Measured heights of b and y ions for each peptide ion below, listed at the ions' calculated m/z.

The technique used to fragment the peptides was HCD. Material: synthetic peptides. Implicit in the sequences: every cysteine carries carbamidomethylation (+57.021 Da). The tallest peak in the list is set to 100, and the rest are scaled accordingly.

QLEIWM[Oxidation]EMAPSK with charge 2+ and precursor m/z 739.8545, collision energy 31
[147.113, 29] (y1+)
[234.145, 17] (y2+)
[242.150, 33] (b2+)
[331.198, 100] (y3+)
[371.193, 28] (b3+)
[402.235, 34] (y4+)
[498.220, 5] (y8++)
[533.275, 13] (y5+)
[662.318, 17] (y6+)
[809.353, 38] (y7+)
[995.432, 57] (y8+)
[1108.517, 16] (y9+)
[1237.559, 27] (y10+)

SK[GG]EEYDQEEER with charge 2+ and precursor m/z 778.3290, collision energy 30
[175.119, 8] (y1+)
[304.162, 12] (y2+)
[330.177, 27] (b2+)
[433.204, 11] (y3+)
[459.220, 21] (b3+)
[562.247, 10] (y4+)
[588.262, 8] (b4+)
[690.305, 22] (y5+)
[734.813, 11] (y10++)
[751.326, 7] (b5+)
[805.332, 32] (y6+)
[866.353, 5] (b6+)
[968.396, 48] (y7+)
[994.411, 2] (b7+)
[1097.438, 51] (y8+)
[1123.454, 2] (b8+)
[1226.481, 100] (y9+)
[1252.496, 2] (b9+)
[1381.539, 1] (b10+)

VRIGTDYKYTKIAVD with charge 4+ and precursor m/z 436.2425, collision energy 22
[134.045, 100] (y1+)
[233.113, 8] (y2+)
[256.177, 8] (b2+)
[264.169, 3] (b5++)
[321.682, 8] (b6++)
[417.234, 5] (y4+)
[467.261, 5] (b8++)
[503.952, 24] (b13+++)
[536.975, 41] (b14+++)
[548.298, 22] (y14+++)
[550.803, 22] (y9++)
[599.317, 16] (b10++)
[608.316, 27] (y10++)
[642.357, 22] (b6+)
[646.377, 5] (y6+)
[658.840, 8] (y11++)
[663.364, 14] (b11++)
[687.351, 5] (y12++)
[719.906, 11] (b12++)
[755.425, 5] (b13++)
[805.420, 5] (b7+)

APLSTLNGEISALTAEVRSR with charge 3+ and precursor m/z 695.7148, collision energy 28
[169.097, 27] (b2+)
[175.119, 3] (y1+)
[259.164, 1] (y4++)
[282.181, 12] (b3+)
[369.213, 9] (b4+)
[470.261, 4] (b5+)
[545.304, 1] (y10++)
[583.345, 4] (b6+)
[601.846, 7] (y11++)
[666.367, 16] (y12++)
[694.878, 25] (y13++)
[697.388, 2] (b7+)
[751.900, 50] (y14++)
[808.442, 38] (y15++)
[858.966, 43] (y16++)
[902.482, 100] (y17++)
[959.024, 47] (y18++)
[1007.550, 4] (y19++)

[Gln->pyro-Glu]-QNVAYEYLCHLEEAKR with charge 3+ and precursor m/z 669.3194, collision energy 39
[175.119, 33] (y1+)
[226.082, 24] (b2+)
[303.214, 5] (y2+)
[325.151, 100] (b3+)
[374.251, 20] (y3+)
[396.188, 30] (b4+)
[441.743, 25] (y7++)
[503.294, 20] (y4+)
[521.759, 28] (y8++)
[559.251, 2] (b5+)
[578.301, 14] (y9++)
[632.336, 36] (y5+)
[659.832, 20] (y10++)
[724.354, 10] (y11++)
[745.420, 46] (y6+)
[805.885, 8] (y12++)
[841.404, 4] (y13++)
[882.479, 43] (y7+)
[1042.510, 42] (y8+)
[1155.594, 15] (y9+)
[1318.657, 7] (y10+)
[1447.700, 2] (y11+)